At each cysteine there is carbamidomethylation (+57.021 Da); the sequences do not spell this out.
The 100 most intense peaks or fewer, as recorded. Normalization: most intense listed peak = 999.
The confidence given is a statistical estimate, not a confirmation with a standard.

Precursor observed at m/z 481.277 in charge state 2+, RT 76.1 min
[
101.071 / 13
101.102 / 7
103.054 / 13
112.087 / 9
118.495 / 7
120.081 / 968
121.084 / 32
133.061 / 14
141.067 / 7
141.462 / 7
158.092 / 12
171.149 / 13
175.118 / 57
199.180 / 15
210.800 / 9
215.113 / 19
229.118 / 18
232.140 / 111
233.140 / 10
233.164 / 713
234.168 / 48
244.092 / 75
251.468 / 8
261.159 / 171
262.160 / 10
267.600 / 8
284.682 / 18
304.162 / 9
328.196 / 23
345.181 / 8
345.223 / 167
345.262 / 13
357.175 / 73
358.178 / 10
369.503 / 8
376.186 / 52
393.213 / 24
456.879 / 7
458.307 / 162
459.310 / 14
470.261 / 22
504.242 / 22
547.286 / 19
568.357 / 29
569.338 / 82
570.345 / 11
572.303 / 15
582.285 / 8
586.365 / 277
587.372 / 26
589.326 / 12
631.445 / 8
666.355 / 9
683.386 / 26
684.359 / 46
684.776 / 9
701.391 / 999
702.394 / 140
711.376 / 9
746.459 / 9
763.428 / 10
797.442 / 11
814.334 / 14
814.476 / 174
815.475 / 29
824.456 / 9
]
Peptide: FLDQIIGR
Confidence in the match: firm
Calculated mass: 960.5393 Da
Explained intensity: 93%
Observed mass: 960.539 Da
Residues whose order the peaks leave open: none
Identified fragments: 175.118 -> y1; 232.140 -> y2; 345.223 -> y3; 458.307 -> y4; 586.365 -> y5; 701.391 -> y6; 814.476 -> y7; 261.159 -> b2; 376.186 -> b3; 504.242 -> b4; 158.092 -> y1-NH3; 215.113 -> y2-NH3; 328.196 -> y3-NH3; 569.338 -> y5-NH3; 683.386 -> y6-H2O; 684.359 -> y6-NH3; 797.442 -> y7-NH3; 233.164 -> a2; 229.118 -> int LD; 244.092 -> int DQ; 357.175 -> int LDQ; 470.261 -> int LDQI; 101.071 -> Imm-Q; 112.087 -> Imm-R-NH3; 120.081 -> Imm-F; 121.084 -> Imm-F M+1; 234.168 -> a2 M+1; 262.160 -> b2 M+1; 358.178 -> int LDQ M+1; 459.310 -> y4 M+1; 570.345 -> y5-NH3 M+1; 587.372 -> y5 M+1; 702.394 -> y6 M+1; 815.475 -> y7 M+1

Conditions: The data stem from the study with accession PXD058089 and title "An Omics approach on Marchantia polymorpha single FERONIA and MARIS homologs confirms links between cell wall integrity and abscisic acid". The sample comes from Marchantia polymorpha. The proteins underwent trypsin digestion. Tandem mass spectra were obtained on Q Exactive Plus by means of HCD fragmentation.